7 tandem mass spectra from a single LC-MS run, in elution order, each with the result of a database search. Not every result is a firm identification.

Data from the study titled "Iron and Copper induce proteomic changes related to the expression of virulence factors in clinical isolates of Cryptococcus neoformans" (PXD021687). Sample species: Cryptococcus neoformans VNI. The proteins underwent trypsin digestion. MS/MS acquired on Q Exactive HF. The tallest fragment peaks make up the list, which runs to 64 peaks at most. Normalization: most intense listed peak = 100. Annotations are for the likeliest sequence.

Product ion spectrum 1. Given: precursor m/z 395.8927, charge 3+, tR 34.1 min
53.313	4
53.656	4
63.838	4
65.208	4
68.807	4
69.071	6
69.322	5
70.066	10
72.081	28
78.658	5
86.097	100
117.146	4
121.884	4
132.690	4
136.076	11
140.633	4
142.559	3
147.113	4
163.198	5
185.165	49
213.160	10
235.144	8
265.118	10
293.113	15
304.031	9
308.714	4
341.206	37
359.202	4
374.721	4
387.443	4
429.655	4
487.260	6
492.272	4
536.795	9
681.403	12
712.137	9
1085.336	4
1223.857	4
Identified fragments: 359.202 is y3 +PSR; 681.403 is y6 +PPK; 341.206 is y6++; 487.260 is y8++ +YE; 536.795 is y9++ +V; 213.160 is b2 +IV; 235.144 is y4-H2O++; 185.165 is a2; 265.118 is internal-YE-CO; 293.113 is internal-YE; 70.066 is imm. P; 72.081 is imm. V; 86.097 is imm. L/I; 136.076 is imm. Y
Candidate peptides:
1) IVYEPPKPSR (fairly high)

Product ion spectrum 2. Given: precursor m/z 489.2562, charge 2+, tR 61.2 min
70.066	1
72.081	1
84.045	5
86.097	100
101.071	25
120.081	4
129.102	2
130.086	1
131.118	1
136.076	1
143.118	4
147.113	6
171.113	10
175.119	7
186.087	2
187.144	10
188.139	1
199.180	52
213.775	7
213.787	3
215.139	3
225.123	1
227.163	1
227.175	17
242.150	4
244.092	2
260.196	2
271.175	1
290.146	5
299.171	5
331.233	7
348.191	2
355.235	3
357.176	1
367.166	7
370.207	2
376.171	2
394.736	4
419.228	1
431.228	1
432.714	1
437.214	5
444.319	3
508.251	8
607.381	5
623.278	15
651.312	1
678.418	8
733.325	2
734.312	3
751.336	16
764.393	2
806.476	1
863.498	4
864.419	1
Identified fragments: 175.119 is y1 +R; 290.146 is y2 +D; 437.214 is y3 +F; 508.251 is y4 +A; 623.278 is y5 +D; 751.336 is y6 +Q; 376.171 is y6++; 864.419 is y7 +L; 432.714 is y7++; 227.175 is b2 +LL; 355.235 is b3 +Q; 733.325 is y6-H2O; 734.312 is y6-NH3; 367.166 is y6-H2O++; 199.180 is a2; 242.150 is internal-LQ; 244.092 is internal-QD; 357.176 is internal-LQD; 84.045 is imm. Q-NH3; 86.097 is imm. L/I; 101.071 is imm. Q; 120.081 is imm. F
Candidate peptides:
1) LLQDAFDR (high)
Further peaks fit a co-eluting peptide: LGQAYIALK, charge 2, m/z 488.79; its peaks: 147.113 is y1; 171.113 is b2; 260.196 is y2; 299.171 is b3; 331.233 is y3; 370.207 is b4; 444.319 is y4; 607.381 is y5; 678.418 is y6; 806.476 is y7; 863.498 is y8

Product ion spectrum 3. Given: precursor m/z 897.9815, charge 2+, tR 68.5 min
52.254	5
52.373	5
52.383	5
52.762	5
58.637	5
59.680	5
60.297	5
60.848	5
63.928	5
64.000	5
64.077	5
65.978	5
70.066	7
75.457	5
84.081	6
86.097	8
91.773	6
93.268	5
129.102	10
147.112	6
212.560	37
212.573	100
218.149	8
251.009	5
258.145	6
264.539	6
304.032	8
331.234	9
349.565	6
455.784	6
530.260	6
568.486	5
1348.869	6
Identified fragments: 147.112 is y1 +K; 218.149 is y2 +A; 331.234 is y3 +L; 530.260 is b5; 129.102 is y1-H2O; 84.081 is imm. K-NH3; 86.097 is imm. L/I
Candidate peptides:
1) KNATDFDRFQIQLAK (fairly high)

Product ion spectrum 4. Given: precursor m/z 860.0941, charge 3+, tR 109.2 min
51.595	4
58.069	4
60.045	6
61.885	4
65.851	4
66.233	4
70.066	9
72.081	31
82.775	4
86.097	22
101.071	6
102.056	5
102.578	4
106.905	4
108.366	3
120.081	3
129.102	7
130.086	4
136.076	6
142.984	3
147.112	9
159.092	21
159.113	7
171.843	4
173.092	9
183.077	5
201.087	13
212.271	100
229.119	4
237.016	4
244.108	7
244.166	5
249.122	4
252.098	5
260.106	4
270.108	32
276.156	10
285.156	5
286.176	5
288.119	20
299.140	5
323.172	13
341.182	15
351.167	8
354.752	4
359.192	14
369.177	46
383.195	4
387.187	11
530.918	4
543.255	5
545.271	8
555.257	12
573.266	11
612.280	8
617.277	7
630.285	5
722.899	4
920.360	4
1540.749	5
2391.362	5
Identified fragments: 147.112 is y1 +K; 276.156 is y2 +E; 617.277 is y5 +PED; 201.087 is b2 +EA; 288.119 is b3 +S; 387.187 is b4 +V; 573.266 is b5 +W; 630.285 is b6 +G; 129.102 is y1-H2O; 130.086 is y1-NH3; 183.077 is b2-H2O; 270.108 is b3-H2O; 369.177 is b4-H2O; 555.257 is b5-H2O; 612.280 is b6-H2O; 102.056 is a1; 173.092 is a2; 359.192 is a4; 545.271 is a5; 244.108 is internal-WG; 60.045 is imm. S; 70.066 is imm. P; 72.081 is imm. V; 86.097 is imm. L/I; 101.071 is imm. Q; 120.081 is imm. F; 136.076 is imm. Y; 159.092 is imm. W
Candidate peptides:
1) EASVWGLPIM(ox)RPQYAVFPEDEK (fairly high)

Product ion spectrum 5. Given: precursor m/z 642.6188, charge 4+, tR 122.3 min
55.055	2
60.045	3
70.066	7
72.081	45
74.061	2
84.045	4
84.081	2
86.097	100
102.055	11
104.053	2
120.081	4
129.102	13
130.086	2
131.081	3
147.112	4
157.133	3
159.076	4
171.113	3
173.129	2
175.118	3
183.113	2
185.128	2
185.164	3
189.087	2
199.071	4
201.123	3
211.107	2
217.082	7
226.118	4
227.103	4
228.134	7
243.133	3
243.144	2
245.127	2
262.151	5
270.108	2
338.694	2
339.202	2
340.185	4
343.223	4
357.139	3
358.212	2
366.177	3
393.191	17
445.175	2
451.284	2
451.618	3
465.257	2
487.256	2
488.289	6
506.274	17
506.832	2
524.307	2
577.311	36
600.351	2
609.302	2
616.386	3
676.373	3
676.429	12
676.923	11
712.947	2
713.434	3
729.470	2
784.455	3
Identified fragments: 147.112 is y1 +K; 74.061 is y1++; 488.289 is y4 +PMI; 616.386 is y5 +K; 729.470 is y6 +L; 506.832 is y9++ +LAV; 451.284 is y12+++ +PEI; 784.455 is y14++ +SE; 228.134 is b2 +LN; 600.351 is b5 +KPF; 713.434 is b6 +L; 465.257 is b8++ +ES; 129.102 is y1-H2O; 130.086 is y1-NH3; 211.107 is b2-NH3; 339.202 is b3-NH3; 131.081 is internal-SA-CO; 157.133 is internal-LA-CO; 159.076 is internal-SA; 171.113 is internal-AV; 185.128 is internal-LA; 189.087 is internal-ES-CO; 199.071 is internal-ES-H2O; 217.082 is internal-ES; 227.103 is internal-EP; 243.133 is internal-LE; 243.144 is internal-NK; 245.127 is internal-PF; 340.185 is internal-PEI; 358.212 is internal-PFL; 487.256 is internal-PFLE; 524.307 is internal-PEILA; 60.045 is imm. S; 70.066 is imm. P; 72.081 is imm. V; 84.045 is imm. E-H2O; 84.081 is imm. K-NH3; 86.097 is imm. L/I; 102.055 is imm. E; 104.053 is imm. M; 120.081 is imm. F; 451.618 is y12+++ isotope
Candidate peptides:
1) LNKPFLESASEPEILAVLKPMIK (high)

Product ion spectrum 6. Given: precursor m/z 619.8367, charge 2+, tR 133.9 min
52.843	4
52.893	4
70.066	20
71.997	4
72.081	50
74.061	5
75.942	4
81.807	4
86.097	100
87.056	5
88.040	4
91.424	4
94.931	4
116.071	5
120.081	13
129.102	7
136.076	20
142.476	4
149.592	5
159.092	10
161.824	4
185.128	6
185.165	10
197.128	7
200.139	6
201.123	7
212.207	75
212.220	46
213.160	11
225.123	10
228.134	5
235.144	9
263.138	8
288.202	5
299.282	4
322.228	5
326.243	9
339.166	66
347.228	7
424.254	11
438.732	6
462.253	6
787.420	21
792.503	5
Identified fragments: 347.228 is y3 +LSK; 462.253 is y4 +D; 787.420 is y7 +PDL; 225.123 is b2 +(pyro)-QI; 339.166 is b3 +N; 129.102 is y1-H2O; 197.128 is a2; 70.066 is imm. P; 86.097 is imm. L/I; 87.056 is imm. N; 88.040 is imm. D
Candidate peptides:
1) (pyro)-QINLPDLDLSK (high)

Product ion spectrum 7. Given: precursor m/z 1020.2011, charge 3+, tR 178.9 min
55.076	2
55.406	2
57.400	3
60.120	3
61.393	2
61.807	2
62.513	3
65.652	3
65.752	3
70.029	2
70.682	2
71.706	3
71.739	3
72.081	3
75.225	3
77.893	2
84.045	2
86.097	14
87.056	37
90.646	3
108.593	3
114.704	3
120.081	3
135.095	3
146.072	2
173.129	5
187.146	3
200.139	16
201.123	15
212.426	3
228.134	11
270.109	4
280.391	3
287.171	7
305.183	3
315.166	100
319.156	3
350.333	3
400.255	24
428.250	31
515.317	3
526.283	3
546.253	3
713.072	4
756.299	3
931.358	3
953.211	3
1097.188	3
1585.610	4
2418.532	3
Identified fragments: 305.183 is y3 +TGK; 515.317 is y5 +PL; 201.123 is b2 +SL; 315.166 is b3 +N; 428.250 is b4 +L; 400.255 is y4-H2O; 173.129 is a2; 287.171 is a3; 200.139 is internal-LN-CO; 228.134 is internal-LN; 270.109 is internal-PGD; 72.081 is imm. V; 84.045 is imm. Q-NH3; 86.097 is imm. L/I; 87.056 is imm. N; 120.081 is imm. F
Candidate peptides:
1) SLNLPGDSWPAFVIQDLADQTKFPLTGK (low)